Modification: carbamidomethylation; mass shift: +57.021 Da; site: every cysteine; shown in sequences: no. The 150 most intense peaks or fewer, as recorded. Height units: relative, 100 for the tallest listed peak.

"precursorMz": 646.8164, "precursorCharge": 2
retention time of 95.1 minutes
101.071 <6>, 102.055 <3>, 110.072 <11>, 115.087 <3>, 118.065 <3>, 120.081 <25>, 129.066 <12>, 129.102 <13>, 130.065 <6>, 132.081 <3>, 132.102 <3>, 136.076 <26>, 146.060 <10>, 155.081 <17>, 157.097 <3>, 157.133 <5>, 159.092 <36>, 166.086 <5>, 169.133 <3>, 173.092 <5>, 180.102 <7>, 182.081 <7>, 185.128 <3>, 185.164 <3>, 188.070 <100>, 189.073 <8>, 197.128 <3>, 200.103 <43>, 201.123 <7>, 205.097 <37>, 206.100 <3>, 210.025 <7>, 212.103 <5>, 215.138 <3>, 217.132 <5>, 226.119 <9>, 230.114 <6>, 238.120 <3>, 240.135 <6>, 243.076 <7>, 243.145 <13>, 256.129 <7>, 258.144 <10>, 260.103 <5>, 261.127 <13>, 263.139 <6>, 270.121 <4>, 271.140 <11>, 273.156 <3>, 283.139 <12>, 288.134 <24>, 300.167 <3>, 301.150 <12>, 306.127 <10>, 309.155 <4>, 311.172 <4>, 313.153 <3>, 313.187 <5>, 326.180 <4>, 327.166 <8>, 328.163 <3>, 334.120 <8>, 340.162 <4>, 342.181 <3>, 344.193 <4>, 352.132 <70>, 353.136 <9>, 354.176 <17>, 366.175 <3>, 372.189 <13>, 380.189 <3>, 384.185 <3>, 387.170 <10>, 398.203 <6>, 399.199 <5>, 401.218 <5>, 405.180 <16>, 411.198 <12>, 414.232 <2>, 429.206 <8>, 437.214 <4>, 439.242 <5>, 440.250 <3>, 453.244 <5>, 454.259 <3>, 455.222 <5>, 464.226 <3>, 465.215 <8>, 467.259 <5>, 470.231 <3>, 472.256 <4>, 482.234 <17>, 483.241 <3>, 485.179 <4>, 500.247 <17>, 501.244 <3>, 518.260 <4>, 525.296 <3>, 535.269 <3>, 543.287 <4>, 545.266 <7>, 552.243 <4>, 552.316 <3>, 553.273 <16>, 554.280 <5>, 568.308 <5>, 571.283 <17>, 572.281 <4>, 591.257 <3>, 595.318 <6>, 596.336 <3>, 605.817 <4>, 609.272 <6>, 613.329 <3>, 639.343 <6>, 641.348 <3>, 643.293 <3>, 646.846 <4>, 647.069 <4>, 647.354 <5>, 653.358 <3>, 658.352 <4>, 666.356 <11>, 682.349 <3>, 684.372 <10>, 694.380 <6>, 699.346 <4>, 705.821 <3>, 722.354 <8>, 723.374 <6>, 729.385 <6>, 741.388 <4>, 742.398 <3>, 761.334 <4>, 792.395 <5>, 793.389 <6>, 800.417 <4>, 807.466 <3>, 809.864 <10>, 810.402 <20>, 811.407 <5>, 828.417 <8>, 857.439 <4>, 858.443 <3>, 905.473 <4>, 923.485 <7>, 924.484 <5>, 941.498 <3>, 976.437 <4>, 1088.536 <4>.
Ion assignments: 101.07 a2, 129.07 b2, 155.08 int. AT-H2O, 157.13 int. AL-CO, 159.09 immonium W, 173.09 int. AT, 185.13 int. AL, 200.10 b3, 201.12 int. SL, 205.10 y1, 206.10 y1 M+1, 212.10 int. ATG-H2O, 230.11 int. ATG, 240.14 int. LGS-H2O, 243.15 a4, 258.14 int. LGS, 261.13 int. LM[Oxidation], 271.14 b4, 288.13 y2-CH4SO, 301.15 int. GAAT, 313.19 int. GAAL, 334.12 y2-H2O, 344.19 a5, 352.13 y2, 353.14 y2 M+1, 354.18 b5-H2O, 372.19 b5, 401.22 y3-CH4SO, 405.18 int. GSLM[Oxidation], 411.20 b6-H2O, 429.21 b6, 465.22 y3, 482.23 b7-H2O, 483.24 b7-H2O M+1, 500.25 b7, 543.29 a8, 552.24 y4, 553.27 b8-H2O, 554.28 b8-H2O M+1, 571.28 b8, 572.28 b8 M+1, 591.26 y5-H2O, 609.27 y5, 658.35 y6-CH4SO, 666.36 b9-H2O, 684.37 b9, 722.35 y6, 723.37 b10-H2O, 741.39 b10, 793.39 y7, 810.40 b11-H2O, 811.41 b11-H2O M+1, 828.42 b11, 923.49 b12-H2O, 924.48 b12-H2O M+1, 941.50 b12, 1088.54 b13
Suggested sequence: AGAATGAALGSLM[Oxidation]W (99%)
Modified residues: oxidation on M13
Chemical formula: C56H89N15O18S
Mass error: -3.7 ppm
Source protein: Pleckstrin homology domain-containing family B member 1 (PLEKHB1, Q9UF11)
Position in protein: 225-238
Observed mass: 1291.618 Da
Order not fixed by the main ion series: A1-G2

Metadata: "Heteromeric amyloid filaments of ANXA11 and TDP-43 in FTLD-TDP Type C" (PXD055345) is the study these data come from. Species sampled: Homo sapiens. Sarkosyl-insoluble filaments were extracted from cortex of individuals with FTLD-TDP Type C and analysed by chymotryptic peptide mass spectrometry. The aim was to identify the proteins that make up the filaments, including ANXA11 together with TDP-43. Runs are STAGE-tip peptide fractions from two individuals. Experimental condition: material: prefrontal cortex, sarkosyl-insoluble filament extract; clinical group: FTLD-TDP type C; extract: sarkosyl-insoluble, chymotrypsin digest; fraction: 1. Proteins were proteolysed with chymotrypsin. Acquired on Q Exactive Plus with HCD.